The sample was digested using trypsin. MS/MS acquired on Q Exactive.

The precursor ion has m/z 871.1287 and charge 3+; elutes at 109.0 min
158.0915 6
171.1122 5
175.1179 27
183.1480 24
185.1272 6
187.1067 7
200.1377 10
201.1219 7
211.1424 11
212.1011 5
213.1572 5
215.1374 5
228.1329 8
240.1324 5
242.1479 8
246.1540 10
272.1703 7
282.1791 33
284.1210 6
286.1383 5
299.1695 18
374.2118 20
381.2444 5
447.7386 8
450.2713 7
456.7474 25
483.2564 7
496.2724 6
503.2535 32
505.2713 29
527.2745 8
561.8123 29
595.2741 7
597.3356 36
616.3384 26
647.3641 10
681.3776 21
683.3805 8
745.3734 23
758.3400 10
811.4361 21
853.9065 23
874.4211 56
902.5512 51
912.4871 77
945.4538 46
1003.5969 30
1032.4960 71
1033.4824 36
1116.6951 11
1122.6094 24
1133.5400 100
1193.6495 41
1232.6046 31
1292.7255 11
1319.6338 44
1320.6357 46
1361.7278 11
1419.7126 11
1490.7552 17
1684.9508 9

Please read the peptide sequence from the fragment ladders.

From precursor m/z 871.1287 and charge 3+, the neutral mass comes to 2610.364 Da.

y ladder, read from the C-terminal end, beginning with water plus a proton (19.018):
y1 175.1179: +156.1001 = R
y2 246.1540: +71.0361 = A
y3 374.2118: +128.0578 = Q
y4 503.2535: +129.0417 = E
y5 616.3384: +113.0849 = L/I
y6 745.3734: +129.0350 = E
y7 874.4211: +129.0477 = E
y8 945.4538: +71.0327 = A
y9 1032.4960: +87.0422 = S
y10 1133.5400: +101.0440 = T
y11 1232.6046: +99.0646 = V
y12 1319.6338: +87.0292 = S
Delta mass, final y ion to intact peptide (MH+): 1291.74 = a stretch that the mass alone does not identify

The b-ion series, read from the N-terminus, with a start of 1.007 (one proton):
b? 683.3805: +682.3732 = a stretch that the mass alone does not identify
b? 811.4361: +128.0556 = Q
b? 912.4871: +101.0510 = T
b? 1122.6094: +210.1223 = a mass that would fit L/I + P
b? 1193.6495: +71.0401 = A
b? 1292.7255: +99.0760 = V

Result: (682.3732 Da)QT(210.1223 Da)AVSVTSAEELEQAR, incomplete where a mass is shown. Any L could be I.

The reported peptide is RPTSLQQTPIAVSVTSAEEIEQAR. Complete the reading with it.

682.3732 = RPTSLQ (calculated 682.376)
210.1223 = PI (calculated 210.137)
Whole peptide: calculated 2610.361 Da, measured 2610.364.

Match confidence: 0.99
Assigned peaks: y10 = 1133.5400; b8 = 912.4871; y9 = 1032.4960; y7 = 874.4211; y12 13C = 1320.6357; y8 = 945.4538; y12 = 1319.6338; b11 = 1193.6495; b11²⁺ = 597.3356; int. PIA = 282.1791; y4 = 503.2535; y11 = 1232.6046; b10²⁺ = 561.8123; b9²⁺ = 505.2713; y1 = 175.1179; y5 = 616.3384; b8²⁺ = 456.7474; int. PI-CO = 183.1480; b10 = 1122.6094; y6 = 745.3734; b7 = 811.4361; b13-H2O²⁺ = 681.3776; y3 = 374.2118; int. PI = 211.1424; b12 = 1292.7255; y2 = 246.1540; int. LQ = 242.1479; b8-H2O²⁺ = 447.7386; b6 = 683.3805; int. SL = 201.1219; int. VS = 187.1067; y1-NH3 = 158.0915; b9-H2O²⁺ = 496.2724; int. IA = 185.1272; int. PIAV = 381.2444; int. AV = 171.1122; int. PTS = 286.1383